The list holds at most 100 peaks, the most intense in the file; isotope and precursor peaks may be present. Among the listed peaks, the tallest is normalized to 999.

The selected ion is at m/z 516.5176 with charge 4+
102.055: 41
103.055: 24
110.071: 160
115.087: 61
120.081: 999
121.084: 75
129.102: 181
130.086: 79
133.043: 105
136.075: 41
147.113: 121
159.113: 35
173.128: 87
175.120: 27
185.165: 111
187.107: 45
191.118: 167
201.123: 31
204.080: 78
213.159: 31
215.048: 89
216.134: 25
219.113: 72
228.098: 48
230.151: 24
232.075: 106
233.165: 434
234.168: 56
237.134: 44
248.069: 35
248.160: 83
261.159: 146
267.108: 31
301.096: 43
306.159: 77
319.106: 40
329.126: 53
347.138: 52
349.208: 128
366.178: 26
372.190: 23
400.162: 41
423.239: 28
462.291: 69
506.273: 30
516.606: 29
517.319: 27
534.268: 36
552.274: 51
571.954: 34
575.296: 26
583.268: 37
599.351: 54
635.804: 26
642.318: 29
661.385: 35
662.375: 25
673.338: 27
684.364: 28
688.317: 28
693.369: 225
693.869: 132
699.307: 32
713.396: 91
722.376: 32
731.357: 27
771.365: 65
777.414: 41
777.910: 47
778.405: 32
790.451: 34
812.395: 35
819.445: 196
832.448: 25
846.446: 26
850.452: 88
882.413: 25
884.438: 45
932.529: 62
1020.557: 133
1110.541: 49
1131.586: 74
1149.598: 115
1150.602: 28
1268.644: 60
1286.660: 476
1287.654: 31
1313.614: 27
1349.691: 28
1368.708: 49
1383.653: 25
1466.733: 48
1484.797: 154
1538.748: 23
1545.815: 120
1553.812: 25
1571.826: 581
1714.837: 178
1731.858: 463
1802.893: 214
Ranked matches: {"LFAC[Carbamidomethyl]SVVHEGLHNHLTTK": "99%"}
Mods: carbamidomethylation on C4 | Theoretical neutral mass: 2062.0418 Da | Error: -0.3 ppm | Bond coverage: 15 of 17 | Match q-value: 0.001 | Neutral mass: 2062.041 Da | Residues whose order the peaks leave open: L1-F2, G10-L11
Peak annotations: 102.055 (E immonium), 110.071 (H immonium), 120.081 (F immonium), 121.084 (F immonium 13C), 129.102 (y1-H2O), 130.086 (y1-NH3), 133.043 (C(cam) immonium), 147.113 (y1), 159.113 (int SV-CO), 187.107 (int SV), 191.118 (int FA-CO), 204.080 (int AC[Carbamidomethyl]-CO), 219.113 (int FA), 230.151 (y2-H2O), 232.075 (int AC[Carbamidomethyl]), 233.165 (a2), 234.168 (a2 13C), 237.134 (int VH), 248.069 (int C[Carbamidomethyl]S), 248.160 (y2), 261.159 (b2), 267.108 (int HE), 301.096 (int AC[Carbamidomethyl]S-H2O), 319.106 (int AC[Carbamidomethyl]S), 329.126 (int C[Carbamidomethyl]SV-H2O), 347.138 (int C[Carbamidomethyl]SV), 349.208 (y3), 366.178 (int VHE), 462.291 (y4), 599.351 (y5), 684.364 (y12-H2O²⁺), 693.369 (y12²⁺), 693.869 (y12²⁺ 13C), 713.396 (y6), 777.414 (y14-H2O²⁺), 777.910 (y14-NH3²⁺), 832.448 (y7-H2O), 850.452 (y7), 1020.557 (y9), 1131.586 (y10-H2O), 1149.598 (y10), 1150.602 (y10 13C), 1268.644 (y11-H2O), 1286.660 (y11), 1287.654 (y11 13C), 1368.708 (y12-NH3), 1484.797 (y13), 1553.812 (y14-H2O), 1571.826 (y14), 1714.837 (b15), 1731.858 (y15), 1802.893 (y16)

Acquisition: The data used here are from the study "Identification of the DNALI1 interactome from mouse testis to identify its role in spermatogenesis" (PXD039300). The sample was obtained from Mus musculus. Conditions of this sample: material: testis; genotype: wild type; treatment: anti-DNALI1 immunoprecipitation; extract: anti-DNALI1 immunoprecipitate; method: Orbitrap Fusion HCD DDA. Enzymatic digestion was performed using trypsin. Processing: isotope clusters collapsed and converted to charge 1; other peaks left as measured.